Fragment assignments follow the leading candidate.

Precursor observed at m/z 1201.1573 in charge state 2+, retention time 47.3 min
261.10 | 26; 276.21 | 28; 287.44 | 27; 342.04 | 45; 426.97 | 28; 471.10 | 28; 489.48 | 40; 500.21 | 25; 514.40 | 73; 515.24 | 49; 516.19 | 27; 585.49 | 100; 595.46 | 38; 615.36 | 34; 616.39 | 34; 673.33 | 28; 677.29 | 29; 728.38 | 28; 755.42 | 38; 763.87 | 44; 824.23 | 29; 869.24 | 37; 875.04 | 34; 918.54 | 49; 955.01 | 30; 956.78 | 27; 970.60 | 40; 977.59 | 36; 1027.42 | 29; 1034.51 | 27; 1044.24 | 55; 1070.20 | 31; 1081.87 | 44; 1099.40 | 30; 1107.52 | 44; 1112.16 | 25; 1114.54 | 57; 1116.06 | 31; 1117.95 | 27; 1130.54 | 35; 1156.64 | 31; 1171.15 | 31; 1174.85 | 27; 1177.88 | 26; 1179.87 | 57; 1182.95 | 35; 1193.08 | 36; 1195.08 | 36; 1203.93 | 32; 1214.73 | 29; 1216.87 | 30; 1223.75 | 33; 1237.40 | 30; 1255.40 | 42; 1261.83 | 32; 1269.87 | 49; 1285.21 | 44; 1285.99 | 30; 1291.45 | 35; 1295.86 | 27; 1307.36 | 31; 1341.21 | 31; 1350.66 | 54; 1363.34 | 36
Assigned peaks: b2 261.10 | b4 489.48 | y4 514.40 | y5 585.49 | b6 673.33 | y7 755.42 | b17^2 824.23 | y9 1027.42 | y10 1114.54
Candidates: {"FLIDLASGGTAAAVSK[+43.0058]TAVAPIER": "35%", "none of these": "65%"}

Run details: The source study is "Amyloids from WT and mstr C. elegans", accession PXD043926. Species of origin: Caenorhabditis elegans. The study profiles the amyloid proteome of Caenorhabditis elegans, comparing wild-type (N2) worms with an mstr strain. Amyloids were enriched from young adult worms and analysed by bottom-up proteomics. Sample conditions: strain: N2; genotype: wild type; material: whole worms; time: young adult; extract: amyloid enrichment (water-recovered, NaCl-precipitated insoluble fraction). The protein sample was treated with trypsin for digestion. MS/MS on Orbitrap Fusion Lumos, fragmentation by HCD. The fragment scans are low resolution (about ±0.5 m/z).